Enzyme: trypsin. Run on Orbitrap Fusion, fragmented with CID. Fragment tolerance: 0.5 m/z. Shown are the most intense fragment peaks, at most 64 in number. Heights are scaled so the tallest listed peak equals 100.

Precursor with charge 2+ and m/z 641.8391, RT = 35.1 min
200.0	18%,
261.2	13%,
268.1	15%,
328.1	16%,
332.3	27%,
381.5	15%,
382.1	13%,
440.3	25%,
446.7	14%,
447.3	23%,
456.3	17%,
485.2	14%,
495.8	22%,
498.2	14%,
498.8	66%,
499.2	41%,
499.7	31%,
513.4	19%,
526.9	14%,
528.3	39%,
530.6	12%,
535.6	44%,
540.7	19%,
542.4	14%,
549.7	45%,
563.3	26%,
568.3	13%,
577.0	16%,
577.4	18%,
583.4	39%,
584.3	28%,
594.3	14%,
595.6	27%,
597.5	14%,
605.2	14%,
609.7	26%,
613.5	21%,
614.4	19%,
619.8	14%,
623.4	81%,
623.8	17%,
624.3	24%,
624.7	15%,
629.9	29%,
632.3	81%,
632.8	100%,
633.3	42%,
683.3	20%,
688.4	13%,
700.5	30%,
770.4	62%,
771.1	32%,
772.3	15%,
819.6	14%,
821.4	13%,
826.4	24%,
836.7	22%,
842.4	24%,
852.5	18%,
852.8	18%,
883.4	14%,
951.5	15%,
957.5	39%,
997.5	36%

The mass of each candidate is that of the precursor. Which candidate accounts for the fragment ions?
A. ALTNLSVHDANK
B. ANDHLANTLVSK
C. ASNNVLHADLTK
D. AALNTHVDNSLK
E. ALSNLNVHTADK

Option A: ALTNLSVHDANK. In terms of matched b and y ions, the counts are 14 for A, 3 for B, 2 for C, 1 for D and 4 for E.

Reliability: 0.99
Ions assigned:
261.2 y2
332.3 y3
447.3 y4
683.3 y6
770.4 y7
883.4 y8
997.5 y9
499.2 y9 2+
549.7 y10 2+
513.4 b5
836.7 b8
951.5 b9
268.1 b3-H2O
382.1 b4-H2O
819.6 b8-NH3
632.8 prec-H2O 2+